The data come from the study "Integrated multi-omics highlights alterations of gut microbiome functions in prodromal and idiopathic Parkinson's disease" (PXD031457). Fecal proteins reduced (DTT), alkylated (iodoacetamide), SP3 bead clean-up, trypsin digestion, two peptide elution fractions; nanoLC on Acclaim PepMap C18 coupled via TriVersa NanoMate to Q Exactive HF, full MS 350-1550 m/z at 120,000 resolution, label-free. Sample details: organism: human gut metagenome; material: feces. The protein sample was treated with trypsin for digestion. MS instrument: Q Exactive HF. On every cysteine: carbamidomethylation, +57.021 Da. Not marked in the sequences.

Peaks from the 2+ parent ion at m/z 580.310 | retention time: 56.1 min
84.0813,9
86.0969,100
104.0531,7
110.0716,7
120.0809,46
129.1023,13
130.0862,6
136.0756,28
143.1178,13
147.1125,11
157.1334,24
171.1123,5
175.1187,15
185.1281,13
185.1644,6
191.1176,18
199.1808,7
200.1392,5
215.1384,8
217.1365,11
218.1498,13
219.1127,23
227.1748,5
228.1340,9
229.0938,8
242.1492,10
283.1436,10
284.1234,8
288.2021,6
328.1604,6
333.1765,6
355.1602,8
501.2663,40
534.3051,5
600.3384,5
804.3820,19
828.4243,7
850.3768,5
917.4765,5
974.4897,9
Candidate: FAINNVPADAK
Probability: 99%
Modified residues: none | Molecular formula: C52H82N14O16 | Theoretical neutral mass: 1158.6033 Da | Matched intensity: 68% | Measured neutral mass: 1158.605 Da | Order not fixed by the main ion series: F1-A2, P7-A8
Interpreted peaks:
y1+: 147.1125
y2+: 218.1498
y3+: 333.1765
y5+: 501.2663
y6+: 600.3384
y8+: 828.4243
b2+: 219.1127
y1-H2O+: 129.1023
y1-NH3+: 130.0862
y2-H2O+: 200.1392
a2+: 191.1176
AI-CO internal: 157.1334
AI internal: 185.1281
IN internal: 228.1340
NN internal: 229.0938
PAD internal: 284.1234
NNV internal: 328.1604
PADA internal: 355.1602
immonium K-NH3: 84.0813
immonium L/I: 86.0969
immonium F: 120.0809